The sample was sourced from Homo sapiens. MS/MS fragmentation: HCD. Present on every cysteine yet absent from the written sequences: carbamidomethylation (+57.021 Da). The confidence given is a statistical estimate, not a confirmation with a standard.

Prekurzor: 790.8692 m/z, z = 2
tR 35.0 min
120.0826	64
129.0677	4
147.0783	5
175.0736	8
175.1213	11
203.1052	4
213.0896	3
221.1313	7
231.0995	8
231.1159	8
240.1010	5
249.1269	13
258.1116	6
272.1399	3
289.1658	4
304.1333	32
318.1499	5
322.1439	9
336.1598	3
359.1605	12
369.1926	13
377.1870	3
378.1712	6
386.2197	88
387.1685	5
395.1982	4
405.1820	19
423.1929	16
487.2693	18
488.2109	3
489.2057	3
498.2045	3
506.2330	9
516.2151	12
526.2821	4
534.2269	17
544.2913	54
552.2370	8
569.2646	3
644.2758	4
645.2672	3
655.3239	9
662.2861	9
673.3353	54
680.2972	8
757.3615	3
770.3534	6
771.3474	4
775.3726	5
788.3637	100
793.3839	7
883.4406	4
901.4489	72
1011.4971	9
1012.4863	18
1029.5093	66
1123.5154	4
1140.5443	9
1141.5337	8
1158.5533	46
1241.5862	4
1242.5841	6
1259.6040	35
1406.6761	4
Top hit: SSFTEQLDEGTPNR
ID confidence: confident
Modifications: none
Elemental formula: C65H101N19O27
Calculated mass: 1579.7114 Da
Precursor mass error: +7.9 ppm
Matched intensity: 95%
Protein: Golgin subfamily A member 4 (GOLGA4, Q13439)
Position in protein: 40-53
Protein's organism: Homo sapiens
Interpreted peaks:
ion	m/z
F immonium	120.08
a2	147.08
b2	175.07
y1	175.12
internal TE-CO	203.11
internal TE-H2O	213.09
internal FT-CO	221.13
internal TE	231.10
internal FT-H2O	231.12
internal EQ-H2O	240.10
internal FT	249.13
internal EQ	258.11
y2-NH3	272.14
y2	289.17
b3-H2O	304.13
internal SFT-H2O	318.15
b3	322.14
internal SFT	336.16
internal TEQ	359.16
y3-NH3	369.19
internal FTE	378.17
y3	386.22
a4	395.20
b4-H2O	405.18
b4	423.19
y4	487.27
internal FTEQ	506.23
y5-H2O	526.28
b5-H2O	534.23
y5	544.29
b5	552.24
y6-H2O	655.32
b6-H2O	662.29
y6	673.34
b6	680.30
y7-H2O	770.35
b7-H2O	775.37
y7	788.36
b7	793.38
y8-H2O	883.44
y8	901.45
y9-H2O	1011.50
y9-NH3	1012.49
y9	1029.51
y10-H2O	1140.54
y10-NH3	1141.53
y10	1158.55
y11-H2O	1241.59
y11-NH3	1242.58
y11	1259.60
y12	1406.68